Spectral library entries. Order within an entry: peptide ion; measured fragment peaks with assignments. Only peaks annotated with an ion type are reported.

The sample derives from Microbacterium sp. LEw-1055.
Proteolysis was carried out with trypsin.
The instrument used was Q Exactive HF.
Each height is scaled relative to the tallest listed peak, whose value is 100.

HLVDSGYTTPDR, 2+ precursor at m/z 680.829
110.07	100	immonium H
175.12	31	y1
223.16	67	a2
251.15	64	b2
332.21	19	b3-H2O
370.17	13	y3-NH3
387.20	4	y3
896.41	18	y8
1011.43	15	y9
1110.50	29	y10
1223.60	4	y11
Match probability: 0.98